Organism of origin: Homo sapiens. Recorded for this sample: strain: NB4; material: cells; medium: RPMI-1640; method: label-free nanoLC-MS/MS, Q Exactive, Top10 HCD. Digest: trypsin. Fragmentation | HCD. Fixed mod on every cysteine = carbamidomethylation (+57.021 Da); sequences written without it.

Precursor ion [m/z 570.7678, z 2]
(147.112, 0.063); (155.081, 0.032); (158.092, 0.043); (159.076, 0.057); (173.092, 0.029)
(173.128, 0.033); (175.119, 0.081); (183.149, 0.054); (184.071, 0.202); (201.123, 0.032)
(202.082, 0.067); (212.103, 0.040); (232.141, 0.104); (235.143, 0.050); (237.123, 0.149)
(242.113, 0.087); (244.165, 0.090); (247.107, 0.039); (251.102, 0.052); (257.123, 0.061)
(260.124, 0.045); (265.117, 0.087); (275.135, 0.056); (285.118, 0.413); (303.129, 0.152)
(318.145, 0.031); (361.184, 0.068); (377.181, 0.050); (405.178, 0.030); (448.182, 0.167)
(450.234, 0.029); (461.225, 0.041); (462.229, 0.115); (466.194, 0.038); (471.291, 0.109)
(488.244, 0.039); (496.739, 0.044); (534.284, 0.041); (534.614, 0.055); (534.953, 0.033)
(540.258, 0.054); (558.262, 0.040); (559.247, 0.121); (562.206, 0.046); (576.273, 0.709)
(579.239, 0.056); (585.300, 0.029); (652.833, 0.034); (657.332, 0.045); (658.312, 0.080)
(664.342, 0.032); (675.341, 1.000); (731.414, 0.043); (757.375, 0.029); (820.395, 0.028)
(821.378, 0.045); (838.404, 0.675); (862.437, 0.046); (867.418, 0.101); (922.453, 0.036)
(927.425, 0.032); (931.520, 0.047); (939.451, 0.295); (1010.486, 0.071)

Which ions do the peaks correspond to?
y6 = 675.34; y5 = 576.27; y7 = 838.40; b3-H2O = 285.12; y8 = 939.45; b2-H2O = 184.07; b4-H2O = 448.18; b3 = 303.13; internal TY-CO = 237.12; y5-NH3 = 559.25; y4 = 462.23; y2 = 232.14; internal TY = 265.12; y1 = 175.12; y6-NH3 = 658.31; y9 = 1010.49; y3 = 361.18; b2 = 202.08; a3 = 275.14; internal YVN = 377.18; y7-NH3 = 821.38; y6-H2O = 657.33; y9-H2O²⁺ = 496.74; y1-NH3 = 158.09; y8-H2O²⁺ = 461.23; y5-H2O = 558.26; internal TY-H2O = 247.11; b4 = 466.19; internal AT-H2O = 155.08; internal AT = 173.09; y7-H2O = 820.40

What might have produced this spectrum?
* [Carbamyl]-SATYVNTEGR, probability 99%

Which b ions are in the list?
b2, b3 and b4.

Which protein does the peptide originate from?
NADH-ubiquinone oxidoreductase 75 kDa subunit, mitochondrial (NDUFS1, P28331), residues 593 to 602.

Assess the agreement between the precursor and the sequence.
The deviation from the calculated m/z of 570.7676 is +0.3 ppm.

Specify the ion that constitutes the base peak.
The peak at m/z 675.341 is y6: the last 6 residues (VNTEGR), charge 1+.